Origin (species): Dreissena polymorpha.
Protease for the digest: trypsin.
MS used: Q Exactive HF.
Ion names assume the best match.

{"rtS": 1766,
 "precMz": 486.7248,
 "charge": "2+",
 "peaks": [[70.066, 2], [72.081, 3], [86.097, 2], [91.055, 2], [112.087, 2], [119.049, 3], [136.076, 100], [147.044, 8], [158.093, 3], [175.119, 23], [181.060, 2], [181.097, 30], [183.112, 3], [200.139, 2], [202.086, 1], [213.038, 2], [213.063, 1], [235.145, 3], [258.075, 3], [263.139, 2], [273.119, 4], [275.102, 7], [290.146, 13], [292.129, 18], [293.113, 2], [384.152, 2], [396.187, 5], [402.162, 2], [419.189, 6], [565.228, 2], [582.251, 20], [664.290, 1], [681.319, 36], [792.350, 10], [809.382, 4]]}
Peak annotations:
175.119: y1 +R
290.146: y2 +D
419.189: y3 +E
582.251: y4 +Y
681.319: y5 +V
809.382: y6 +Q
292.129: b2 +YQ
158.093: y1-17
273.119: y2-17
402.162: y3-17
565.228: y4-17
664.290: y5-17
792.350: y6-17
396.187: y6-18^2+
275.102: b2-17
235.145: int(VY-28)
263.139: int(VY)
293.113: int(YE)
72.081: imm V
112.087: imm R-17
136.076: imm Y
Sequences that fit: {"YQVYEDR": "99%"}
Mods: none; Formula: C43H61N11O15; Bonds covered: 6 of 6; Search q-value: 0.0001; Protein match: Platelet-derived growth factor (PDGF) family profile domain-containing protein (DPMN_116218, A0A9D4QTC7); Protein's organism: Dreissena polymorpha